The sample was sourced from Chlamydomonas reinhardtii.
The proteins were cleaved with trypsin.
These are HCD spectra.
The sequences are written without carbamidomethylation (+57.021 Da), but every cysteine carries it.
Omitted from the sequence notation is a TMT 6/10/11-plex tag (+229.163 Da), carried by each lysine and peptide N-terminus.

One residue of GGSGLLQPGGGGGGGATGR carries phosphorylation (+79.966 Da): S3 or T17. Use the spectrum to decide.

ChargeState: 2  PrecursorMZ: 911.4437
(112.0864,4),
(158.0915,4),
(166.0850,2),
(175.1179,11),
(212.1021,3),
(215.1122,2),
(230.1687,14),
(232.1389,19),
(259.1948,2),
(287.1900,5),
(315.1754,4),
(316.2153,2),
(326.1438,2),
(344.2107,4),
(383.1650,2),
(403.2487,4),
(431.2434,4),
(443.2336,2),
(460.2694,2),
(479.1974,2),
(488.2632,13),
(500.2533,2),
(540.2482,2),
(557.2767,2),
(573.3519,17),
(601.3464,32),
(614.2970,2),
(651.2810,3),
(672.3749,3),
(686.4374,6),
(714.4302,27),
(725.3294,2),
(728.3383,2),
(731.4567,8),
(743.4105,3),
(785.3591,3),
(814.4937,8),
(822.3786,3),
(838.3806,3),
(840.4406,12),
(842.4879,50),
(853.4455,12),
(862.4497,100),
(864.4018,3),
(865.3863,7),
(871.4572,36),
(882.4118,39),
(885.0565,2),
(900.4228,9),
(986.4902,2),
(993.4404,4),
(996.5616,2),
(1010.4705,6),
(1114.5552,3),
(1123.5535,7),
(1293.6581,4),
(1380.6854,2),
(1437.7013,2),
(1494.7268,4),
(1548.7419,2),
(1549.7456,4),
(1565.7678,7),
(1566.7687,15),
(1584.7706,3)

The peptide is GGSGLLQPGGGGGGGAT(+79.97)GR, with the modification on T17. A fit to b5 at 601.3464, b6 at 714.4302 and b7 at 842.4879 is obtained with T17 and not with S3.

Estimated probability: 99%
Peak identities: 175.1179 = y1, 232.1389 = y2, 287.1900 = b1, 344.2107 = b2, 431.2434 = b3, 488.2632 = b4, 601.3464 = b5, 714.4302 = b6, 842.4879 = b7, 996.5616 = b9, 158.0915 = y1-NH3, 215.1122 = y2-NH3, 315.1754 = y3-H3PO4, 443.2336 = y5-H3PO4, 500.2533 = y6-H3PO4, 557.2767 = y7-H3PO4, 614.2970 = y8-H3PO4, 728.3383 = y10-H3PO4, 785.3591 = y11-H3PO4, 882.4118 = y12-H3PO4, 1010.4705 = y13-H3PO4, 1123.5535 = y14-H3PO4, 1293.6581 = y16-H3PO4, 1380.6854 = y17-H3PO4, 1437.7013 = y18-H3PO4, 259.1948 = a1, 316.2153 = a2, 403.2487 = a3, 460.2694 = a4, 573.3519 = a5, 686.4374 = a6, 814.4937 = a7, 862.4497 = precursor-H3PO4(2+), 212.1021 = int PGG, 326.1438 = int PGGGG, 383.1650 = int PGGGGG, 112.0864 = immonium R-NH3, 230.1687 = whole tag